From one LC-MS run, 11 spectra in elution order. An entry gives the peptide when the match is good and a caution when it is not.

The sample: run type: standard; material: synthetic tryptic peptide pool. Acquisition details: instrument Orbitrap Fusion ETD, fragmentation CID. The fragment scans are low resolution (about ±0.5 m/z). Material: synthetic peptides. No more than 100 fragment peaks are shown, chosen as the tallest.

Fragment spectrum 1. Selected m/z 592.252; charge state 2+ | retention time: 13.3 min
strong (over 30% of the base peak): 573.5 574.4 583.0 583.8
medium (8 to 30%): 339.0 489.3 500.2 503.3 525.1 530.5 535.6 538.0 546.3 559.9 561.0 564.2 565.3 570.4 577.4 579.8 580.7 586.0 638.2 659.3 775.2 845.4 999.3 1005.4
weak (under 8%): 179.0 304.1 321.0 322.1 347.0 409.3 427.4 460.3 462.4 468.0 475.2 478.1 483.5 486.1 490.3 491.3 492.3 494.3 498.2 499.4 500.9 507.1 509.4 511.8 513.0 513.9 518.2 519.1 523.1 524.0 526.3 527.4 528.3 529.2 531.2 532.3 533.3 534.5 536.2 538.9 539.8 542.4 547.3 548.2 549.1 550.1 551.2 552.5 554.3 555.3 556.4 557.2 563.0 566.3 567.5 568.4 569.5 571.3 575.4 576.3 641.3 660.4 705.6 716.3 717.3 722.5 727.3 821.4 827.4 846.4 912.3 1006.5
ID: LASHHIGEC[+57.0215]C[+57.0215] (0.99)
Molecular formula: C47H74N16O16S2; Monoisotopic mass: 1182.4910 Da; Backbone bonds with an ion: 8 of 9; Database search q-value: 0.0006; Observed mass: 1182.489 Da; Peptide ends: one end was not made by the enzyme
Annotation: {"prec-H2O²⁺": 583.0, "y2": 339.0, "b9²⁺": 503.3, "b8": 845.4, "b6": 659.3, "y8²⁺": 500.2, "y4": 525.1, "b9": 1005.4, "b5": 546.3, "y8": 999.3, "y5": 638.2, "y6": 775.2, "b5-H2O": 528.3, "y2-H2O": 321.0, "y1": 179.0, "b7": 716.3, "b8 isotope": 846.4, "b6 isotope": 660.4, "y3": 468.0, "b9 isotope": 1006.5, "b5 isotope": 547.3, "y7": 912.3, "b6-H2O": 641.3, "b7 isotope": 717.3, "b8-H2O": 827.4, "b4": 409.3}

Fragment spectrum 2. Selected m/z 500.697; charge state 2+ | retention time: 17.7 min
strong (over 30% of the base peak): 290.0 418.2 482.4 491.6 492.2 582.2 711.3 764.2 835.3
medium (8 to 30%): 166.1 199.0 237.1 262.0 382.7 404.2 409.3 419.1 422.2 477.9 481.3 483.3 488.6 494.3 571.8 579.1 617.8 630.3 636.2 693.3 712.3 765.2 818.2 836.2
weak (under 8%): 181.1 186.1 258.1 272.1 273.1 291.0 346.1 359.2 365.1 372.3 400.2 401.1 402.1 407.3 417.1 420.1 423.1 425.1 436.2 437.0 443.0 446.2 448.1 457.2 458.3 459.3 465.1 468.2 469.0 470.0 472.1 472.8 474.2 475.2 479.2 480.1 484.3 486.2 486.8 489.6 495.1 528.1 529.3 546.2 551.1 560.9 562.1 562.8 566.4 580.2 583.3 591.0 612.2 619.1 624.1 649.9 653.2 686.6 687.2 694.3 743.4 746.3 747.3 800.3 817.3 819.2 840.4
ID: C[+57.0215]EEC[+57.0215]GKAF (0.99)
Molecular formula: C40H61N11O15S2; Monoisotopic mass: 999.3790 Da; Backbone bonds with an ion: 7 of 7; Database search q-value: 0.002; Observed mass: 999.379 Da; Peptide ends: one end was not made by the enzyme
Annotation: {"prec-H2O²⁺": 491.6, "b7²⁺": 418.2, "y6": 711.3, "b6": 764.2, "b7": 835.3, "y5": 582.2, "b2": 290.0, "y4": 422.2, "y2": 237.1, "b3": 419.1, "y1": 166.1, "y6-H2O": 693.3, "b4": 579.1, "y6 isotope": 712.3, "b7-NH3": 818.2, "y4-H2O": 404.2, "a2": 262.0, "b6²⁺": 382.7, "b7 isotope": 836.2, "b6 isotope": 765.2, "b5": 636.2, "y5 isotope": 583.3, "b7-H2O": 817.3, "y3": 365.1, "b2-H2O": 272.1, "b6-H2O": 746.3, "y4 isotope": 423.1, "b3 isotope": 420.1, "b7-NH3 isotope": 819.2, "b4 isotope": 580.2, "y7": 840.4}

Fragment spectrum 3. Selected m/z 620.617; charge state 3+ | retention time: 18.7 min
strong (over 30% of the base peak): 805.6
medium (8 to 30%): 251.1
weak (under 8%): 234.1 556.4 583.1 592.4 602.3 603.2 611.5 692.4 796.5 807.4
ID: IHPEVNPYKC[+57.0215]EEC[+57.0215]GK (0.60)
Observed mass: 1858.829 Da
Annotation: {"y13²⁺": 805.6, "b2": 251.1, "y14³⁺": 583.1, "b2-NH3": 234.1}

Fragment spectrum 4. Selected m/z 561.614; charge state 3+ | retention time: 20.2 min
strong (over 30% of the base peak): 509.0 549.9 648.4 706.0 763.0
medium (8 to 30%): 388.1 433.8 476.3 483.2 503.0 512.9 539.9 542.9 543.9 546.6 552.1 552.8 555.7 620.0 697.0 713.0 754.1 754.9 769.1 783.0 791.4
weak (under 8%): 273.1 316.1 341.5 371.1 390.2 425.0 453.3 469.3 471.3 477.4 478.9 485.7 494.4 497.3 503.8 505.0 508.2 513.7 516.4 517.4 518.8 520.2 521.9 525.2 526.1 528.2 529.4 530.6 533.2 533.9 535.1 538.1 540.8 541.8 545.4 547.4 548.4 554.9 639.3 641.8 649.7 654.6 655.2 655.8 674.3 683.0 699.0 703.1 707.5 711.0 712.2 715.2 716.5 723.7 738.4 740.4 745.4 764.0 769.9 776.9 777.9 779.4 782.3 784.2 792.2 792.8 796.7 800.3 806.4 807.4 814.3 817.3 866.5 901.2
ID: TGNN[+0.9840]GC[+57.0215]LVSPHIREK (0.99)
Molecular formula: C69H115N23O24S; Monoisotopic mass: 1681.8206 Da; Backbone bonds with an ion: 11 of 14; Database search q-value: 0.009; Observed mass: 1681.820 Da
Annotation: {"y12²⁺": 706.0, "y13²⁺": 763.0, "y11²⁺": 648.4, "y13³⁺": 509.0, "prec-H2O³⁺": 555.7, "y7²⁺": 433.8, "y14²⁺": 791.4, "y13-H2O²⁺": 754.1, "b14²⁺": 769.1, "y10²⁺": 620.0, "y8²⁺": 483.2, "y9²⁺": 539.9, "y12-H2O²⁺": 697.0, "b4": 388.1, "y4": 545.4, "b8": 817.3, "y7": 866.5, "y6": 779.4}

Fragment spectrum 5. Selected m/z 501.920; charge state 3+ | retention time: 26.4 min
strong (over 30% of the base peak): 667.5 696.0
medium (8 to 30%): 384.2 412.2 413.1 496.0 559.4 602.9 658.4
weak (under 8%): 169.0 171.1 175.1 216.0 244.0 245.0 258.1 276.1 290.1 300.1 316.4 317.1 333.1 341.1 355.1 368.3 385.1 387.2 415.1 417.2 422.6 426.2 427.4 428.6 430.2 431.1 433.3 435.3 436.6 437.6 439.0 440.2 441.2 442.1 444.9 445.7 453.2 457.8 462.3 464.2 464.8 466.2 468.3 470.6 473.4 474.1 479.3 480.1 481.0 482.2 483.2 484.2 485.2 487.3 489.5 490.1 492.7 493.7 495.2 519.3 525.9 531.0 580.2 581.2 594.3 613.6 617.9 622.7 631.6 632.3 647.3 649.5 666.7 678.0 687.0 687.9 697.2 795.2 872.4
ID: LGESGHQYLSDGLK (0.99)
Molecular formula: C65H102N18O23; Monoisotopic mass: 1502.7365 Da; Backbone bonds with an ion: 9 of 13; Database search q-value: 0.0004; Observed mass: 1502.738 Da; Peptide ends: one end was not made by the enzyme
Annotation: {"y13²⁺": 696.0, "y12²⁺": 667.5, "y11²⁺": 602.9, "y12-H2O²⁺": 658.4, "prec-H2O³⁺": 496.0, "y10²⁺": 559.4, "b2": 171.1, "y5": 519.3, "y6": 632.3, "b7²⁺": 355.1, "y3": 317.1, "b6": 581.2, "y8²⁺": 462.3, "b4": 387.2}

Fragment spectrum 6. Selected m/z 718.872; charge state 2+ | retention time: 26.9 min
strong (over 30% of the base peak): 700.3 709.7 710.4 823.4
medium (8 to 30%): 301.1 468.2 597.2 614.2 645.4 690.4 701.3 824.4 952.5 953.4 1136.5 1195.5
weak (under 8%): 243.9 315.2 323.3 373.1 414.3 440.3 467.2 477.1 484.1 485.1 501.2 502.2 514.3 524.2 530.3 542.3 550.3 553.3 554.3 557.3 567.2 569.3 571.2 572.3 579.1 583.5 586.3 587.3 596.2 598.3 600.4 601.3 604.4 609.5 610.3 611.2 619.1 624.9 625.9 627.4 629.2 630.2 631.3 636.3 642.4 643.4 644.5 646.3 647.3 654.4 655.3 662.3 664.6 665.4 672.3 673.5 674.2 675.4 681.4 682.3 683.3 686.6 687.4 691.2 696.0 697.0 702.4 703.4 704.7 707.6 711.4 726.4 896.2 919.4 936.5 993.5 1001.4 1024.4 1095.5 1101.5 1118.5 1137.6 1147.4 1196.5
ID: QLGGEEPPGASLPGK (0.99)
Molecular formula: C62H101N17O22; Monoisotopic mass: 1435.7307 Da; Backbone bonds with an ion: 9 of 14; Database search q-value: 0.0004; Observed mass: 1435.729 Da; Peptide ends: one end was not made by the enzyme
Annotation: {"prec-H2O²⁺": 709.7, "y9": 823.4, "y3": 301.1, "b12": 1136.5, "b6": 614.2, "y10": 952.5, "y13": 1195.5, "y9 isotope": 824.4, "b6-NH3": 597.2, "b5-NH3": 468.2, "y7": 629.2, "b10-NH3": 919.4, "y5": 501.2, "b5": 485.1, "b6-H2O": 596.2, "y6": 572.3, "b12 isotope": 1137.6, "b12-H2O": 1118.5, "y4": 414.3, "y7 isotope": 630.2, "a6": 586.3, "b5-H2O": 467.2, "y8": 726.4, "b10": 936.5, "y13 isotope": 1196.5, "y5 isotope": 502.2}

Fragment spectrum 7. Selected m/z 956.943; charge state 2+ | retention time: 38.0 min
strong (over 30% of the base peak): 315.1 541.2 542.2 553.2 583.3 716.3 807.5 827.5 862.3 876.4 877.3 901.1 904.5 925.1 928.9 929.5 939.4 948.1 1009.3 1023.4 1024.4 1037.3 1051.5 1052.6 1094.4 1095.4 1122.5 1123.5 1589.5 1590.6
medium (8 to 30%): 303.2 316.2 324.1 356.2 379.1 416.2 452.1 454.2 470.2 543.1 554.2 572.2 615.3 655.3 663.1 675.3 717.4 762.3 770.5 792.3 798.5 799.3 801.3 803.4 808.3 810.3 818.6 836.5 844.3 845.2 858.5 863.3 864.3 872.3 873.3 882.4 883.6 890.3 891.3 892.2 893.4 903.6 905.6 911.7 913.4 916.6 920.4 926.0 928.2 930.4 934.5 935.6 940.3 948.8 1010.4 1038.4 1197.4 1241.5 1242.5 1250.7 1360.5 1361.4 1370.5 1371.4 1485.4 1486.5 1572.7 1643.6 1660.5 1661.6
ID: C[+39.9949]TEC[+57.0215]EKAFTQSTNLIK (0.60)
Observed mass: 1911.871 Da
Annotation: {"prec-H2O²⁺": 948.1, "y10": 1122.5, "b14²⁺": 827.5, "y9": 1051.5, "y8": 904.5, "y10 isotope": 1123.5, "b7": 862.3, "y9 isotope": 1052.6, "b8": 1009.3, "y8 isotope": 905.6, "y11": 1250.7, "b7-H2O": 844.3, "b7 isotope": 863.3, "b5": 663.1, "b8 isotope": 1010.4, "y4-NH3": 470.2, "y6": 675.3, "y7": 803.4, "y13²⁺": 770.5, "b3-H2O or y3-NH3": 356.2}

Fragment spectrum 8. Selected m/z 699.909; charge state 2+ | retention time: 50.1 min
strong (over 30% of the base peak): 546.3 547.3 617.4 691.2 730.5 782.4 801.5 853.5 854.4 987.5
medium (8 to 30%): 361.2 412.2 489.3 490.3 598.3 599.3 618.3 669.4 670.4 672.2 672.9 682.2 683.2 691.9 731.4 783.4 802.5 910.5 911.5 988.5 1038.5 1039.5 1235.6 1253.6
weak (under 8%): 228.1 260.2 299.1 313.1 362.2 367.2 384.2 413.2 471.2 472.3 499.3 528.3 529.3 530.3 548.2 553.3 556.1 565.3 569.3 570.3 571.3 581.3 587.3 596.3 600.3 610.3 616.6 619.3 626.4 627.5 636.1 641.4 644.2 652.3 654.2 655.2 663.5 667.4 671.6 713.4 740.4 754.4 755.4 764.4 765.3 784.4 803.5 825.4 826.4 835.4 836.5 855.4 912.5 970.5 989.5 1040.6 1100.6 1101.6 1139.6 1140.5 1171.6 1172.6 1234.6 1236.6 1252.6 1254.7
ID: GAVALWALAGQTLK (0.99)
Molecular formula: C65H107N17O17; Monoisotopic mass: 1397.8031 Da; Backbone bonds with an ion: 11 of 13; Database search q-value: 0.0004; Observed mass: 1397.803 Da; Peptide ends: one end was not made by the enzyme
Annotation: {"y5": 546.3, "prec-H2O²⁺": 691.2, "b9": 853.5, "b9 isotope": 854.4, "y6": 617.4, "y9": 987.5, "y8": 801.5, "y7": 730.5, "b8": 782.4, "y5 isotope": 547.3, "b7": 669.4, "y4": 489.3, "y3": 361.2, "b10": 910.5, "y9 isotope": 988.5, "b11": 1038.5, "b6": 598.3, "y6 isotope": 618.3, "y8 isotope": 802.5, "b5": 412.2, "y7 isotope": 731.4, "b7 isotope": 670.4, "b13-NH3": 1235.6, "y4 isotope": 490.3, "b13-H2O": 1234.6, "a8": 754.4, "b12": 1139.6, "b13": 1252.6, "y10": 1100.6, "y3 isotope": 362.2, "a6": 570.3, "y10 isotope": 1101.6, "a5": 384.2, "b4": 299.1, "b5 isotope": 413.2, "b9-H2O": 835.4, "y4-NH3": 472.3, "y2": 260.2, "y5-NH3": 529.3, "y11": 1171.6, "y4-H2O": 471.2, "y5-H2O": 528.3, "b9-H2O isotope": 836.5, "b13-NH3 isotope": 1236.6, "b8-H2O": 764.4, "y9-NH3": 970.5, "y11 isotope": 1172.6, "b3": 228.1, "y7-NH3": 713.4, "y5-NH3 isotope": 530.3}

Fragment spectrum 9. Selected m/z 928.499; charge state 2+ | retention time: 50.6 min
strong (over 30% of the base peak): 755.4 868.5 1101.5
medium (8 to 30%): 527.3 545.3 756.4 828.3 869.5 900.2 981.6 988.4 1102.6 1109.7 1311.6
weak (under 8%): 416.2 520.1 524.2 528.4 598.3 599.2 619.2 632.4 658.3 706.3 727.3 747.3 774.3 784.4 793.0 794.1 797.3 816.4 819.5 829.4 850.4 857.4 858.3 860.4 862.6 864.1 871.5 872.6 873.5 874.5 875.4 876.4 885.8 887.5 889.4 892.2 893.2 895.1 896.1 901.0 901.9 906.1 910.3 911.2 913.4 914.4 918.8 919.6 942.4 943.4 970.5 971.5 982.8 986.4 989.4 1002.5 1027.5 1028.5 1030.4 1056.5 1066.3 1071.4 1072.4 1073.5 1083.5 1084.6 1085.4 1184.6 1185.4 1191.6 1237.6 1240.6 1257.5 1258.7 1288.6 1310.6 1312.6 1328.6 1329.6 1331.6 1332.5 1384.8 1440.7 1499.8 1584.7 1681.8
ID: LSPLLFLEN[+0.9840]TEAPASPR (0.75) or LSPLLFLENTEAPASPR as its M+1 isotope (0.05)
A deamidated peptide is hard to tell from a heavier isotope of the unmodified one.
Observed mass: 1854.983 Da
Annotation (first sequence): {"a10": 1101.5, "y5": 527.3, "y8": 828.3, "b12-H2O": 1311.6, "b12": 1329.6, "y6": 598.3, "prec-H2O²⁺": 919.6, "y5 isotope": 528.4, "y9": 943.4, "y8 isotope": 829.4, "y12": 1332.5, "b7": 784.4, "b8": 913.4, "b16": 1681.8, "y10": 1072.4, "b11-H2O": 1240.6, "y6 isotope": 599.2, "b8 isotope": 914.4}

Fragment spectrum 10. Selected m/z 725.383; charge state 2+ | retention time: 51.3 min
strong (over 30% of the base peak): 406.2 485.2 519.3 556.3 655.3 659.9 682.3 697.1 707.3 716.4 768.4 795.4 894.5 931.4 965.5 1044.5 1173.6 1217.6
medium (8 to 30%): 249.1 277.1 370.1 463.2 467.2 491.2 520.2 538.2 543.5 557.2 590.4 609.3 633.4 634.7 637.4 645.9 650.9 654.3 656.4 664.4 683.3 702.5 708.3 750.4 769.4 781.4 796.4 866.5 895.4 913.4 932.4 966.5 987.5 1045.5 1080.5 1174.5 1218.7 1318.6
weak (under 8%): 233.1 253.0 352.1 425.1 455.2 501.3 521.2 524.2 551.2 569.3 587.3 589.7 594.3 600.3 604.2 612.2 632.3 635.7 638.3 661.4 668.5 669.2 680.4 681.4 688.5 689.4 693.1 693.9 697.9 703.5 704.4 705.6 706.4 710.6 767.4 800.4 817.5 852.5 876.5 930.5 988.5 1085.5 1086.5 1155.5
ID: YLELYIVADHTL (0.99)
Molecular formula: C69H104N14O20; Monoisotopic mass: 1448.7551 Da; Backbone bonds with an ion: 10 of 11; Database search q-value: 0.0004; Observed mass: 1448.751 Da; Peptide ends: one end was not made by the enzyme
Annotation: {"y5": 556.3, "y8": 931.4, "y6": 655.3, "b7": 894.5, "y7": 768.4, "y10": 1173.6, "prec-H2O²⁺": 716.4, "b6": 795.4, "b5": 682.3, "y9": 1044.5, "b8": 965.5, "b11²⁺": 659.9, "b10": 1217.6, "y4": 485.2, "b3": 406.2, "b4": 519.3, "b2": 277.1, "a2": 249.1, "b7 isotope": 895.4, "y10 isotope": 1174.5, "y8 isotope": 932.4, "a5": 654.3, "b9": 1080.5, "y5-H2O": 538.2, "y4-H2O": 467.2, "b6 isotope": 796.4, "y7 isotope": 769.4, "y3": 370.1, "y9 isotope": 1045.5, "b10²⁺": 609.3, "y6 isotope": 656.4, "b11": 1318.6, "y7-H2O": 750.4, "a4": 491.2, "y8-H2O": 913.4, "b10 isotope": 1218.7, "b5-H2O": 664.4, "b8 isotope": 966.5, "y5 isotope": 557.2, "b5 isotope": 683.3, "a7": 866.5, "a6": 767.4, "y2": 233.1, "y10-H2O": 1155.5, "y3-H2O": 352.1, "y10²⁺": 587.3, "b4-H2O": 501.3, "b7-H2O": 876.5}

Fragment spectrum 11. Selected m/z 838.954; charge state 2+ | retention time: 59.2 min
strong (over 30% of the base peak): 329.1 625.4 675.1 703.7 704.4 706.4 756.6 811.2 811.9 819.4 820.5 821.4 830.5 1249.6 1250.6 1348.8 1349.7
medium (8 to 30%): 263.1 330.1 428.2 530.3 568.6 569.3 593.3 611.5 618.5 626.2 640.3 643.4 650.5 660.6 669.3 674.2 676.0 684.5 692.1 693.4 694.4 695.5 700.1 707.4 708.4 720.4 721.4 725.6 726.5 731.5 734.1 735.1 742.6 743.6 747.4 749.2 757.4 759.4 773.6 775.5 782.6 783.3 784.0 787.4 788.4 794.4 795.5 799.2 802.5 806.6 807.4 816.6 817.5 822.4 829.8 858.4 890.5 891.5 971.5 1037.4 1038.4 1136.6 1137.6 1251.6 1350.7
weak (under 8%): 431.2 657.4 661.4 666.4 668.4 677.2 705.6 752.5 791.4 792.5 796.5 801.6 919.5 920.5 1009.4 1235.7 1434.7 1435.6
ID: VSDKYLLAM[+15.9949]VIVYF (0.99)
Molecular formula: C81H125N15O21S; Monoisotopic mass: 1675.8895 Da; Backbone bonds with an ion: 9 of 13; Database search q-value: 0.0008; Observed mass: 1675.893 Da; Peptide ends: one end was not made by the enzyme
Annotation: {"b12": 1348.8, "b12 isotope": 1349.7, "b13²⁺": 756.6, "b7": 819.4, "b12²⁺": 675.1, "b11": 1249.6, "y2": 329.1, "b11 isotope": 1250.6, "b6": 706.4, "b7 isotope": 820.5, "b11²⁺": 625.4, "prec-H2O²⁺": 829.8, "y6": 787.4, "b8": 890.5, "b10": 1136.6, "b9": 1037.4, "y7": 858.4, "b10 isotope": 1137.6, "y8": 971.5, "b8 isotope": 891.5, "b9 isotope": 1038.4, "y3": 428.2, "b5": 593.3, "y5": 640.3, "y6 isotope": 788.4, "a7": 791.4}